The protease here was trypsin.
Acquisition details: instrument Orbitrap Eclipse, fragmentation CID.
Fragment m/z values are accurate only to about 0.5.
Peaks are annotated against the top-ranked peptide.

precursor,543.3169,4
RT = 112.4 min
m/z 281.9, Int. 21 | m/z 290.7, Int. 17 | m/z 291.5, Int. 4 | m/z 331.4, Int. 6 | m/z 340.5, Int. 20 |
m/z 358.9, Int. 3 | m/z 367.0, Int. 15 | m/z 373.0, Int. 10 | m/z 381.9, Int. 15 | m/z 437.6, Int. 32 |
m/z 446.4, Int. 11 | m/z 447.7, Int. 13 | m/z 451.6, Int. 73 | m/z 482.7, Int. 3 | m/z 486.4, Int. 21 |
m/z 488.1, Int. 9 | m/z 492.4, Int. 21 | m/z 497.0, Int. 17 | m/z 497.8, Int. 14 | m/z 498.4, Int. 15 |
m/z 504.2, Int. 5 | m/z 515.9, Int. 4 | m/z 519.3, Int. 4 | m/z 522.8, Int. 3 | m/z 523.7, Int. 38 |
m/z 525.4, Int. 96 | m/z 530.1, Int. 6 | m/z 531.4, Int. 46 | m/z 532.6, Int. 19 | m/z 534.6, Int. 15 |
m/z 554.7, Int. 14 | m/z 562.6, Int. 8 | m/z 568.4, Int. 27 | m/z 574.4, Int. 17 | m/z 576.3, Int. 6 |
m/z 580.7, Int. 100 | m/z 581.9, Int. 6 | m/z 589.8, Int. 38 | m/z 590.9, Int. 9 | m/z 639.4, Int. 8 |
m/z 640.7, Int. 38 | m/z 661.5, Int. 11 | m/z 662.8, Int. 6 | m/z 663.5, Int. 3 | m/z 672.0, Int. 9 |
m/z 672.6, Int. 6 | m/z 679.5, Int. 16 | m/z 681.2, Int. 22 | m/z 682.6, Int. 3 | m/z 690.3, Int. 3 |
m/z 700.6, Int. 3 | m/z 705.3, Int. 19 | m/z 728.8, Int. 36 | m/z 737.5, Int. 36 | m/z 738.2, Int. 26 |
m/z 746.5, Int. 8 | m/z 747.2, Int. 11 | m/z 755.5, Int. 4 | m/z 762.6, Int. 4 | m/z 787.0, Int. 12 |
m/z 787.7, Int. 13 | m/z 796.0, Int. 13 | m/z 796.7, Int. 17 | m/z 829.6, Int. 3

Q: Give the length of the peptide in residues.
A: 15 residues long.

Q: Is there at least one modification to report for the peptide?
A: Yes, the peptide bears a TMTpro tag on the N-terminus and a TMTpro tag on K15.

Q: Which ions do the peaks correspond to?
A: 451.6 (y1); 580.7 (y2); 679.5 (y3); 340.5 (y3^2+); 447.7 (y5^2+); 554.7 (y7^2+); 640.7 (y9^2+); 705.3 (y10^2+); 661.5 (b4); 762.6 (b5); 497.0 (b7^2+); 532.6 (b8^2+); 690.3 (b11^2+); 488.1 (b7-H2O^2+); 523.7 (b8-H2O^2+); 562.6 (a3 or y2-H2O)

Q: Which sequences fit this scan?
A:
1) (tmtpro)-VGEATETALTTLVEK(tmtpro) | 0.99

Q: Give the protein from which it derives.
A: Sarcoplasmic/endoplasmic reticulum calcium ATPase 1 (Atp2a1, Q8R429), residues 437 to 451.

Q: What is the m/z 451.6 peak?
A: The peak at m/z 451.6 is assigned to y1, which represents the last residue (K), charge 1+.

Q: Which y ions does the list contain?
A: y1, y2, y3, y5, y7, y9 and y10.

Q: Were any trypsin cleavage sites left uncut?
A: Missed sites: 0.